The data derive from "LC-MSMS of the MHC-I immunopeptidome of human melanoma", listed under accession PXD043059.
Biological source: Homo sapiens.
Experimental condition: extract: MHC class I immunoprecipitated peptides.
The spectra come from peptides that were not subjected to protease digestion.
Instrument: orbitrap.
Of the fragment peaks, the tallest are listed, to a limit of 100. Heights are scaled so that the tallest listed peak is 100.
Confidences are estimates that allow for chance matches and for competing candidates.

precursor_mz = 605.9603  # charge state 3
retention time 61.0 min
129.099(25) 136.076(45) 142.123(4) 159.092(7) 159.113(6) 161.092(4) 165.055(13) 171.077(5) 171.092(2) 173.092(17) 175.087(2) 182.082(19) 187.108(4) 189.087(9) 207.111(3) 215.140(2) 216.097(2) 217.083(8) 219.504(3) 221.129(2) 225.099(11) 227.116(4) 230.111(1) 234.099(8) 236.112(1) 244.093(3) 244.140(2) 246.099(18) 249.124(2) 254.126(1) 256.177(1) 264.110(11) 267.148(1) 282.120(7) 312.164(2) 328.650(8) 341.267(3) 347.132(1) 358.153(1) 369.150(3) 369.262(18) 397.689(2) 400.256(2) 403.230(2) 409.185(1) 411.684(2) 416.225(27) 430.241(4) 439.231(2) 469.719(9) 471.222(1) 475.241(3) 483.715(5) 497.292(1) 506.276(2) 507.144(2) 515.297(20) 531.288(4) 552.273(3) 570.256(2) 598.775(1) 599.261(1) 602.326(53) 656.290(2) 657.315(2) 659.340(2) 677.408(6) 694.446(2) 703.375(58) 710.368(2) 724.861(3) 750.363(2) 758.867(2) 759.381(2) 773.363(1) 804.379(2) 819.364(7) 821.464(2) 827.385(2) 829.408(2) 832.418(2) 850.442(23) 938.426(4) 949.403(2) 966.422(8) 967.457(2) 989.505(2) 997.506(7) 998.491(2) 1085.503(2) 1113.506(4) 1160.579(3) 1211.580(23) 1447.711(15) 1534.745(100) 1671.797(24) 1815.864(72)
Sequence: GSHSMRYFFTSVSRPG
ID confidence: high, 99%
Mods: none
Formula: C80H118N24O23S
Monoisotopic mass: 1814.8522 Da
Error: +3.8 ppm
Intensity explained: 71%
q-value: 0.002
From protein: HLA class I histocompatibility antigen, A alpha chain (HLA-A, P04439)
Position in protein: 25-40
Protein's organism: Homo sapiens
Neutral mass: 1814.859 Da
Annotated peaks: imm(Y) (136.076), internal SV-CO (159.113), internal TS-CO (161.092), internal TS-H2O (171.077), y2 (173.092), internal SV (187.108), internal TS (189.087), internal FT-CO (221.129), internal SH (225.099), internal SR (244.140), internal FT (249.124), a3 (254.126), b3-H2O (264.110), b3 (282.120), y3-NH3 (312.164), b6^2 (328.650), b4 (369.150), y4 (416.225), internal SVSR (430.241), b8^2 (483.715), y5-H2O (497.292), y5 (515.297), b10-H2O^2 (598.775), b10-NH3^2 (599.261), y6 (602.326), b6 (656.290), y7 (703.375), y13-H2O^2 (758.867), b7 (819.364), y8-H2O (832.418), y8 (850.442), a8 (938.426), b8-NH3 (949.403), b8 (966.422), y9 (997.506), a9 (1085.503), b9 (1113.506), y10 (1160.579), y12 (1447.711), y13 (1534.745), y14 (1671.797), precursor (1815.864)